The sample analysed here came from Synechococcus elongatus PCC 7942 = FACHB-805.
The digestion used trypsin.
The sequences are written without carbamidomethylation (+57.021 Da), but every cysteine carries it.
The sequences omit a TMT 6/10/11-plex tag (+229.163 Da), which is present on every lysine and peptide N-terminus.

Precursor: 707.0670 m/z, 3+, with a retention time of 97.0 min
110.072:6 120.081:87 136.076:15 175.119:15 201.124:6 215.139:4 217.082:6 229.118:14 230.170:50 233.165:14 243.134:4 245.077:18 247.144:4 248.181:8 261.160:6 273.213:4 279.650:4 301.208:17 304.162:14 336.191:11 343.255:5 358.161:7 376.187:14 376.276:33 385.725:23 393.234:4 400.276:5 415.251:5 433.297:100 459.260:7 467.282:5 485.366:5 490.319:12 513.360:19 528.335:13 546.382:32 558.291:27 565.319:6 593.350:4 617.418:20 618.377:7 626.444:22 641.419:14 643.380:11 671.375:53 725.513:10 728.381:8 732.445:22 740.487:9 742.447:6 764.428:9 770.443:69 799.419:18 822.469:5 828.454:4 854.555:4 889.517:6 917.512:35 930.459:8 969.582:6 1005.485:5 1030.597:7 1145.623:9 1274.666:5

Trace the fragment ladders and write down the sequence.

Precursor record: m/z 707.0670 | charge 3+ | neutral mass 2118.179 Da.

y ions in order from the C-terminus, measured from water plus a proton (19.018):
y1 376.276: +357.258 = K(+229.16)
y2 433.297: +57.021 = G
y3 546.382: +113.085 = L/I
y4 617.418: +71.036 = A
y5 732.445: +115.027 = D
Gap from the last y ion to MH+: 1386.74 = an unassigned stretch

b ions in order from the N-terminus, measured from a proton (1.007):
b1 301.208: +300.201 = A with the terminal +229.16
b3 558.291: +257.083 = a gap consistent with C(+57.02) + P, or E + Q
b4 671.375: +113.084 = L/I
b5 770.443: +99.068 = V
b6 917.512: +147.069 = F
b7 1030.597: +113.085 = L/I
b8 1145.623: +115.026 = D
b9 1274.666: +129.043 = E

Between the cleavages of b 1274.666 and y 732.445, by the precursor mass: 113.08 = L/I

Putting the steps together: A<257.083>LVFLDELDALGK. This is not a full sequence. Any L could be I.

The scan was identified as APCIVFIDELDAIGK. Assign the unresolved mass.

257.083 = PC[Carbamidomethyl] (calculated 257.083)
The whole peptide comes to 2118.180 Da, against 2118.179 measured.

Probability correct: 99%
Peaks accounted for: y1 = 376.28, y2 = 433.30, y3 = 546.38, y4 = 617.42, y5 = 732.45, b1 = 301.21, b3 = 558.29, b4 = 671.38, b5 = 770.44, b6 = 917.51, b7 = 1030.60, b8 = 1145.62, b9 = 1274.67, a1 = 273.21, a4 = 643.38, a5 = 742.45, a6 = 889.52, internal ID-28 = 201.12, internal EL-28 = 215.14, internal DE-28 = 217.08, internal ID = 229.12, internal FI-28 = 233.17, internal EL = 243.13, internal DE = 245.08, internal VF = 247.14, internal FI = 261.16, internal IDE = 358.16, internal FID = 376.19, imm(F) = 120.08, tag ion = 230.17